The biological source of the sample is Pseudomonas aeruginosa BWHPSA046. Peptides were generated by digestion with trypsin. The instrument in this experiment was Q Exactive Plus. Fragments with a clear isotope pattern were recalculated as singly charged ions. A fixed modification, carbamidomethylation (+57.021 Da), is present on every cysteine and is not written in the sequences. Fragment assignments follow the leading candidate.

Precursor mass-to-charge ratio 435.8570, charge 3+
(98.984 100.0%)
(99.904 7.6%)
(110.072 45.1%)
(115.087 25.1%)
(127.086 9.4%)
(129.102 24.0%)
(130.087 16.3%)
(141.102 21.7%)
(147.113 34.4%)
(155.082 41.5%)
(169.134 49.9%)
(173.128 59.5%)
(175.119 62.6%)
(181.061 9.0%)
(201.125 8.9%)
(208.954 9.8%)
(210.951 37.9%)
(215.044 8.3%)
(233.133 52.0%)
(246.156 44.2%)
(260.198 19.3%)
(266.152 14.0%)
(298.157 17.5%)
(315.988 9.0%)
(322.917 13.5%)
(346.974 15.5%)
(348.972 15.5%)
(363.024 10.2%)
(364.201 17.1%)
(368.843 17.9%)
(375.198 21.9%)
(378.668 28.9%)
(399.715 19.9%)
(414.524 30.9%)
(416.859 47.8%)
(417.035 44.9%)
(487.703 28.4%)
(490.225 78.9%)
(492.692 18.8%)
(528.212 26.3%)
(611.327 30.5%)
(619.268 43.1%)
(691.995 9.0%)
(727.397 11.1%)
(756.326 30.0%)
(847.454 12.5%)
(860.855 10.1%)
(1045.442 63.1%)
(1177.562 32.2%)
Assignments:
y1	175.119
y2	246.156
y3	375.198
y4	490.225
y5	619.268
y6	756.326
y6(2+)	378.668
y8(2+)	487.703
y9	1045.442
a2	233.133
precursor-CH4SO(3+)	414.524
immonium H	110.072
Proposed sequence: M[Oxidation]IAAM[Oxidation]HEDEAR, 99%
Modified residues: oxidation on M1 and oxidation on M5; Elemental formula: C51H84N16O20S2; Calculated mass: 1304.5489 Da; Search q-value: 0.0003; Protein: Cysteine--tRNA ligase (cysS, Q9I2U7); Residues: 92-102; Protein's organism: Pseudomonas aeruginosa; Residues whose order the peaks leave open: M1-I2, A4-M5